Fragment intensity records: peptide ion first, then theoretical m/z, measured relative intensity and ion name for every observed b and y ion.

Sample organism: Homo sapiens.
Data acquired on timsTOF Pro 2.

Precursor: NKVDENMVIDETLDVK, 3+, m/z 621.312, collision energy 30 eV
575.340:63.9% = y5|586.283:62.3% = b5|700.326:50.8% = b6|704.383:18.0% = y6|819.409:100.0% = y7|831.367:80.3% = b7|932.494:82.0% = y8

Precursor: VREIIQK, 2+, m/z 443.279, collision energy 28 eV
256.177:8.2% = b2|275.171:13.0% = y2|385.219:22.9% = b3|388.255:4.6% = y3|498.303:100.0% = b4|501.340:2.0% = y4|611.388:78.4% = b5|630.382:13.7% = y5|
739.446:22.4% = b6|786.483:8.4% = y6

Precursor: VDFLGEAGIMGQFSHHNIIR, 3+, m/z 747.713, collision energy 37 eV
215.103:30.4% = b2|362.171:12.7% = b3|576.307:60.7% = y9++|604.818:46.8% = y10++|652.389:27.9% = y5|670.338:31.6% = y11++|755.391:29.1% = y13++|789.448:32.9% = y6|
790.909:100.0% = y14++|855.431:75.9% = y15++|876.480:38.0% = y7|883.941:41.8% = y16++|940.483:34.2% = y17++|1014.018:39.2% = y18++|1023.548:46.8% = y8|1071.531:59.5% = y19++|
1090.524:17.7% = b11|1208.628:13.9% = y10|1339.669:62.0% = y11

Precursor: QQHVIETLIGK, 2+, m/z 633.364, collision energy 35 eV
204.134:14.7% = y2|257.124:26.9% = b2|317.218:100.0% = y3|394.183:27.4% = b3|430.302:47.7% = y4|493.252:26.9% = b4|531.350:61.9% = y5|606.336:18.8% = b5|
660.393:19.3% = y6|735.378:12.7% = b6|773.477:41.1% = y7|836.426:25.4% = b7|872.545:20.8% = y8|949.510:27.4% = b8|1009.604:48.7% = y9|1062.594:5.1% = b9|
1119.616:15.7% = b10

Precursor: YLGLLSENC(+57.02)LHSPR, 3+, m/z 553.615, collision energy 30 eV
272.172:42.0% = y2|334.176:54.5% = b3|359.204:31.8% = y3|442.214:61.4% = y7++|496.263:44.3% = y4|550.251:67.0% = y9++|606.793:56.8% = y10++|609.347:28.4% = y5|
663.335:25.0% = y11++|691.846:23.9% = y12++|883.420:100.0% = y7|1099.495:13.6% = y9|1212.579:12.5% = y10

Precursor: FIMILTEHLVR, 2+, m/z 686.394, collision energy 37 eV
261.160:42.4% = b2|274.187:12.1% = y2|387.271:54.5% = y3|392.200:100.0% = b3|505.284:56.5% = b4|524.330:59.6% = y4|653.373:14.1% = y5|754.421:85.8% = y6|
867.505:95.9% = y7|980.589:71.7% = y8|1111.629:58.6% = y9

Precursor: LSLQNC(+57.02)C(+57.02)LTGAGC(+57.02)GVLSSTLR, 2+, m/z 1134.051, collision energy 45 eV
288.203:39.5% = y2|389.251:29.6% = y3|442.266:80.2% = b4|476.283:29.6% = y4|563.315:96.3% = y5|676.399:82.7% = y6|775.467:35.8% = y7|832.489:71.6% = y8|
989.454:27.1% = b8|992.519:25.9% = y9|1049.541:45.7% = y10|1090.502:51.9% = b9|1177.599:67.9% = y12|1218.561:16.1% = b11|1278.647:43.2% = y13|1435.613:12.3% = b13|
1551.762:100.0% = y15

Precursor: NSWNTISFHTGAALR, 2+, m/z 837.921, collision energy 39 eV
288.203:54.0% = y2|359.240:100.0% = y3|388.162:63.1% = b3|430.277:51.3% = y4|487.299:14.5% = y5|502.204:18.4% = b4|588.346:64.5% = y6|603.252:39.5% = b5|
716.336:55.3% = b6|725.405:61.9% = y7|872.474:56.6% = y8|959.506:44.7% = y9|1072.590:57.9% = y10|1173.637:13.2% = y11|1287.680:14.5% = y12|1316.602:13.2% = b12|
1387.639:61.9% = b13

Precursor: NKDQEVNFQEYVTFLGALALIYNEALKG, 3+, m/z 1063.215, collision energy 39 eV
204.134:29.8% = y2|317.218:39.7% = y3|358.172:8.4% = b3|388.255:35.1% = y4|486.231:21.4% = b4|517.298:54.2% = y5|552.259:28.2% = b9++|602.850:45.8% = y11++|
631.341:63.4% = y6|666.880:33.6% = y13++|698.312:64.1% = b11++|714.342:8.4% = b6|747.847:38.2% = b12++|794.404:61.1% = y7|798.370:25.2% = b13++|828.385:53.4% = b7|
847.480:45.0% = y16++|871.905:53.4% = b14++|907.488:73.3% = y8|928.447:68.7% = b15++|956.957:19.8% = b16++|975.453:55.0% = b8|992.476:41.2% = b17++|1020.572:100.0% = y9|
1049.018:31.3% = b18++|1084.537:33.6% = b19++|1091.609:45.8% = y10|1103.512:27.5% = b9|1141.079:60.3% = b20++|1197.621:54.2% = b21++|1204.694:46.6% = y11|1232.554:20.6% = b10|
1275.731:26.7% = y12|1279.152:41.2% = b22++|1332.752:60.3% = y13|1336.174:16.0% = b23++|1395.618:7.6% = b11|1400.695:29.0% = b24++|1436.214:26.7% = b25++|1445.836:7.6% = y14|
1492.756:51.1% = b26++|1494.686:17.6% = b12|1537.298:37.4% = y27++|1592.905:22.1% = y15

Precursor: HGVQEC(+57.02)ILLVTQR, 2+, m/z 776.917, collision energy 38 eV
294.156:31.5% = b3|404.225:84.8% = y3|422.215:54.3% = b4|503.294:12.0% = y4|551.257:46.7% = b5|616.378:10.9% = y5|711.288:10.9% = b6|824.372:45.7% = b7|
842.546:72.8% = y7|937.456:45.7% = b8|1002.576:56.5% = y8|1050.540:23.9% = b9|1131.619:25.0% = y9|1149.609:37.0% = b10|1259.678:100.0% = y10|1358.746:52.2% = y11|
1415.767:12.0% = y12